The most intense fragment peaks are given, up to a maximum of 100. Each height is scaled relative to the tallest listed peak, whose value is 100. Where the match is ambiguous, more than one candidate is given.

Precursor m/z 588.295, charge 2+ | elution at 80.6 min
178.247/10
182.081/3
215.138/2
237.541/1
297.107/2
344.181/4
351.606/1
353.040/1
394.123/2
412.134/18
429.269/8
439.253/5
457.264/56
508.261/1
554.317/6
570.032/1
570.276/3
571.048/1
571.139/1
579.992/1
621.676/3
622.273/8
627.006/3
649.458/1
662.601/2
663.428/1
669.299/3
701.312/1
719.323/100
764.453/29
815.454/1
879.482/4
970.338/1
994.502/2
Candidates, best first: {"LTELPPLDDY": 0.99}
Chemical formula: C54H82N10O19 | Theoretical neutral mass: 1174.5758 Da | Bonds covered: 7 of 9 | Source protein: Mothers against decapentaplegic homolog 2 (SMAD2, Q15796) | Residues: 187-196 | Protein's organism: Homo sapiens | Precursor neutral mass: 1174.575 Da | Order not fixed by the main ion series: L1-T2, P6-L7
Ion assignments: 182.081 is y1; 215.138 is b2; 297.107 is y2; 344.181 is b3; 394.123 is y3-18; 412.134 is y3; 429.269 is a4; 439.253 is b4-18; 457.264 is b4; 554.317 is b5; 622.273 is y5; 701.312 is y6-18; 719.323 is y6; 764.453 is b7; 879.482 is b8; 994.502 is b9

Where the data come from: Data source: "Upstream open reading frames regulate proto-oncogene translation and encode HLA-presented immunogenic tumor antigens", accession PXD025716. Origin (species): Homo sapiens. Conditions of this sample: material: CD34-enriched hematopoietic progenitor cells from mobilized blood; clinical group: benign (no hematological malignancy); extract: HLA class I peptides (W6/32 immunoaffinity); method: nano-LC-MS/MS, Orbitrap Fusion Lumos, CID, positive. The samples were not digested with a protease. MS2 fragmentation method: CID.